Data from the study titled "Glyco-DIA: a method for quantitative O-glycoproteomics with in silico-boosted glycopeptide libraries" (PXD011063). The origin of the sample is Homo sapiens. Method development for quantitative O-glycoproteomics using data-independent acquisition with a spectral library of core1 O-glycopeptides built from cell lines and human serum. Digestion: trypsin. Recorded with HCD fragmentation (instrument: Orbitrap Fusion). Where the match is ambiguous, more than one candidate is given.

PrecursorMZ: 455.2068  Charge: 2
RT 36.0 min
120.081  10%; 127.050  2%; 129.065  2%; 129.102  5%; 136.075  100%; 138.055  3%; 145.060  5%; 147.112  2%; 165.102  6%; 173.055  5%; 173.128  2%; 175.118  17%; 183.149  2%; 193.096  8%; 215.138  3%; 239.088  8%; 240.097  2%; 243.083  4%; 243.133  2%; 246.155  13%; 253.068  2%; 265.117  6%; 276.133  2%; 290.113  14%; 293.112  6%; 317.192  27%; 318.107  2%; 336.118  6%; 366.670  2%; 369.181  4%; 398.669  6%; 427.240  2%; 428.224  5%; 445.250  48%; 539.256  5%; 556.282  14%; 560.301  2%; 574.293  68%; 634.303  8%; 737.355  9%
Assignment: DGYEQAAR
Reliability: 99%
Modified residues: none
Elemental formula: C37H56N12O15
Theoretical neutral mass: 908.3988 Da
Error: +0.3 ppm
Explained intensity: 77%
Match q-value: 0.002
Protein: T-complex protein 1 subunit epsilon (CCT5, P48643)
Position in protein: 135-142
Protein's organism: Homo sapiens
Precursor neutral mass: 908.399 Da
Termini: one end was not made by the enzyme
Order taken from the database: D1-G2
Annotated peaks:
120.081  10% "?"; 127.050  2% "?"; 129.065  2% "?"; 129.102  5% "?"; 136.075  100% "imm. Y"; 138.055  3% "?"; 145.060  5% "a2"; 147.112  2% "?"; 165.102  6% "?"; 173.055  5% "b2"; 173.128  2% "?"; 175.118  17% "y1"; 183.149  2% "?"; 193.096  8% "?"; 215.138  3% "?"; 239.088  8% "?"; 240.097  2% "?"; 243.083  4% "?"; 243.133  2% "?"; 246.155  13% "y2"; 253.068  2% "?"; 265.117  6% "YE-CO internal"; 276.133  2% "?"; 290.113  14% "?"; 293.112  6% "YE internal"; 317.192  27% "y3"; 318.107  2% "b3-H2O"; 336.118  6% "b3"; 366.670  2% "?"; 369.181  4% "y6^2"; 398.669  6% "?"; 427.240  2% "y4-H2O"; 428.224  5% "y4-NH3"; 445.250  48% "y4"; 539.256  5% "?"; 556.282  14% "y5-H2O"; 560.301  2% "?"; 574.293  68% "y5"; 634.303  8% "?"; 737.355  9% "y6"